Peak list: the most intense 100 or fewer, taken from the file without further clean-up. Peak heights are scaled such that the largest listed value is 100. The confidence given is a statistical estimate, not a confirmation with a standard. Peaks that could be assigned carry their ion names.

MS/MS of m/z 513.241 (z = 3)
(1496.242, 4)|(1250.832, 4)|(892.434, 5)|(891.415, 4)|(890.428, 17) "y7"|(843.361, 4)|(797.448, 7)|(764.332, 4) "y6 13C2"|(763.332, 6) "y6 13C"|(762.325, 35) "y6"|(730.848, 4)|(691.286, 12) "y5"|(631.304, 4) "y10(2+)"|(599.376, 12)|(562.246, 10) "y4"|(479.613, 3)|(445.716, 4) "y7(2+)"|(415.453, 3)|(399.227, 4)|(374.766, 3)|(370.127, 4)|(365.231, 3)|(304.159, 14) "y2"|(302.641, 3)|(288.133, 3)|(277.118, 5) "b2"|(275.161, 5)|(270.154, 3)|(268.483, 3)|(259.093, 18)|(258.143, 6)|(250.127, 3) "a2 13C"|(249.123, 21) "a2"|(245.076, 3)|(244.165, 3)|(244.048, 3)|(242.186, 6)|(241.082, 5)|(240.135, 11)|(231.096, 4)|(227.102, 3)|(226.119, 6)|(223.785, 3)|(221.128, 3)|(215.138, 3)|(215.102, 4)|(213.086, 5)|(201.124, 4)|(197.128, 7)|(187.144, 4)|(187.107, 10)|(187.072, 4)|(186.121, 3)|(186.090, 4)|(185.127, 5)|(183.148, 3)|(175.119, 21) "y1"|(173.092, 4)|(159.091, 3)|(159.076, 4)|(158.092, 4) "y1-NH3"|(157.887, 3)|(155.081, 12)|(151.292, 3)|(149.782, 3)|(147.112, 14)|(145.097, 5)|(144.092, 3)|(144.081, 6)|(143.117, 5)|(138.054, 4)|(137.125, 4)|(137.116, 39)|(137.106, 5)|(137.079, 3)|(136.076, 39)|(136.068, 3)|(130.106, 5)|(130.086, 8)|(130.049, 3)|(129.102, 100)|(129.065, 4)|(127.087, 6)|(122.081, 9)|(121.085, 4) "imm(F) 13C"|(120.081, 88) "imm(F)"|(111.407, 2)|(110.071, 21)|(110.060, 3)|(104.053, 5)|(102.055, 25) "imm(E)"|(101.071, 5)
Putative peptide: FEEEIKAEQ[Deamidated]EER [firm, 99%]
Molecular formula: C65H100N16O27
Matched intensity: 34%
From protein: EF-hand domain-containing protein D2 (EFHD2, Q96C19)
Observed mass: 1536.701 Da
Stretches of unproven order: F1-E2, E3-I5, Q9-E10

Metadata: Organism of origin: Homo sapiens. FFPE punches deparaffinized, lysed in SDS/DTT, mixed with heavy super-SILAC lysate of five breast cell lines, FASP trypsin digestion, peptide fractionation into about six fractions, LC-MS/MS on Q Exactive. Sample details: material: breast tumour tissue (FFPE) spiked with super-SILAC mix. Enzymatic digestion was performed using trypsin. Peptide fragmentation: HCD.